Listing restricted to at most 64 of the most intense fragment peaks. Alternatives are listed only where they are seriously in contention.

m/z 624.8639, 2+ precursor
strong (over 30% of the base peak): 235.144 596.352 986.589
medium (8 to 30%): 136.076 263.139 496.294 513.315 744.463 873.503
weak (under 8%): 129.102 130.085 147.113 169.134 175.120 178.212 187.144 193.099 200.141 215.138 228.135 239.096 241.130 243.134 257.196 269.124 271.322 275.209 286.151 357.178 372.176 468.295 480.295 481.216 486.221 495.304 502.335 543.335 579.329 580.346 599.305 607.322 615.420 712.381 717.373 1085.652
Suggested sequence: YVLEELNIKK, 99%
Mods: none | Mass error: +0.6 ppm | Intensity explained: 59% | Cleavages seen: 8 of 9 | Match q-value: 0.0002 | Measured neutral mass: 1247.713 Da
Fragment ions: 129.102 y1-18, 130.085 y1-17, 136.076 immonium Y, 147.113 y1, 200.141 int(LN-28), 215.138 int(LE-28), 228.135 int(LN), 235.144 a2, 243.134 int(LE), 257.196 y2-18, 263.139 b2, 275.209 y2, 357.178 int(ELN), 372.176 int(LEE), 486.221 int(EELN), 502.335 y4, 543.335 y9^2+, 615.420 y5, 744.463 y6, 873.503 y7, 986.589 y8, 1085.652 y9

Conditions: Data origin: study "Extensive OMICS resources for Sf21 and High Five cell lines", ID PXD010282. The study's record names Spodoptera frugiperda and Trichoplusia ni. Recorded for this sample: strain: High Five; material: cells; extract: tryptic peptides, high pH reversed-phase prefractionated; method: MaxQuant Andromeda peak list, HCD FTMS. Protease used: trypsin. The software merged each recognised isotope cluster into one peak at charge 1.